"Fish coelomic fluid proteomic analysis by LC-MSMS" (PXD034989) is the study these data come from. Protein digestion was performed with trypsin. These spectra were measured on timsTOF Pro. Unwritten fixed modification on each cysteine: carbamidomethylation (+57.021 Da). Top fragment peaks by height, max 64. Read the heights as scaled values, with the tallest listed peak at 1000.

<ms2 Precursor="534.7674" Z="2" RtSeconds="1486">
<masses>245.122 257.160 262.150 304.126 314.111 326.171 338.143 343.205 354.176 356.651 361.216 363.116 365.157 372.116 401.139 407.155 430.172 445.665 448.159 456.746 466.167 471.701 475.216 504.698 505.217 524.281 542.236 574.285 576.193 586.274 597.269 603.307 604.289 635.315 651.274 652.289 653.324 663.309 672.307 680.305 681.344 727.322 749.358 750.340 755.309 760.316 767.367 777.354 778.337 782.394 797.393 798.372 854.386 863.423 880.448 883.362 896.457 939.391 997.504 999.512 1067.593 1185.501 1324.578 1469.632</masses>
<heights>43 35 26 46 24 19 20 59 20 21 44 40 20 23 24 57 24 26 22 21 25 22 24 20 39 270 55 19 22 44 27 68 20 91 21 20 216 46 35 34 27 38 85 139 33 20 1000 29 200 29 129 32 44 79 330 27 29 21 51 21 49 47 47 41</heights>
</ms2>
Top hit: STINEYVSR (high, 99%)
Elemental formula: C45H73N13O17; Error: -4.2 ppm; Matched intensity: 57%; Backbone bonds with an ion: 6 of 8; Measured neutral mass: 1067.520 Da
Fragment matches: y2 at 262.150 | y3 at 361.216 | y4 at 524.281 | y5 at 653.324 | y6 at 767.367 | y7 at 880.448 | y2-NH3 at 245.122 | y3-H2O at 343.205 | y5-H2O at 635.315 | y6-H2O at 749.358 | y6-NH3 at 750.340 | y7-NH3 at 863.423 | int NEY at 407.155